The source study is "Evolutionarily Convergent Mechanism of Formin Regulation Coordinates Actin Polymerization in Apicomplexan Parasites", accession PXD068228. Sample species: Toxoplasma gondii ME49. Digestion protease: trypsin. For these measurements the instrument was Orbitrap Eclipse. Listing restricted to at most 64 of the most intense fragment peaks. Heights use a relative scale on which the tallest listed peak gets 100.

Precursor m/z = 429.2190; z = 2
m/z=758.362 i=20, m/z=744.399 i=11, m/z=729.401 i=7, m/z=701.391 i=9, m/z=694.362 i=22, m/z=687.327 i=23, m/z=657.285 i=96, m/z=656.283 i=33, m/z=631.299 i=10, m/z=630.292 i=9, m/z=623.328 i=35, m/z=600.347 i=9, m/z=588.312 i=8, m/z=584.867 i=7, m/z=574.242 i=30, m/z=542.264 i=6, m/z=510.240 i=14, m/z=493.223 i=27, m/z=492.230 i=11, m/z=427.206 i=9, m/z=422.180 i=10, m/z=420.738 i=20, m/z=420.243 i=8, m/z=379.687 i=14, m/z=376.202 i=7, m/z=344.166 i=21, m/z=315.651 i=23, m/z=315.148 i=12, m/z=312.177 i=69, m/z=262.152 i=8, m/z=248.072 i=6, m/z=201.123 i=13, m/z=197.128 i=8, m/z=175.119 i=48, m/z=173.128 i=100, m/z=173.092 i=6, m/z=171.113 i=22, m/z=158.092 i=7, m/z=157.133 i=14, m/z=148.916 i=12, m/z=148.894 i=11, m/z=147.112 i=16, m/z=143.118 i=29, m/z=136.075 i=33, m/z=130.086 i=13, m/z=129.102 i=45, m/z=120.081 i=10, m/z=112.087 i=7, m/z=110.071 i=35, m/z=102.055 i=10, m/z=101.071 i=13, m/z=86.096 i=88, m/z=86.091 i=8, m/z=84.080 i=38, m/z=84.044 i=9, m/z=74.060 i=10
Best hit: VALM[+15.9949]DHR
Reliability: almost certain
Modifications: oxidation on M4 | Chemical formula: C35H60N12O11S | Error: +1.1 ppm | Explained intensity: 41% | Bond coverage: 6 of 6 | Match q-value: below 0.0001 | Protein: RING-type E3 ubiquitin transferase (TGME49_261450, S8GLX9) | Residues: 680-686 | Neutral mass: 856.423 Da | Order not shown by the fragments: none
Peak assignments: 86.096 is Imm-L/I, 110.071 is Imm-H, 112.087 is Imm-R-NH3, 143.118 is a2, 158.092 is y1-NH3, 171.113 is b2, 175.119 is y1, 312.177 is y2, 344.166 is y5 2+, 379.687 is y6 2+, 427.206 is y3, 510.240 is y4-CH4SO, 574.242 is y4, 623.328 is y5-CH4SO, 687.327 is y5, 694.362 is y6-CH4SO, 758.362 is y6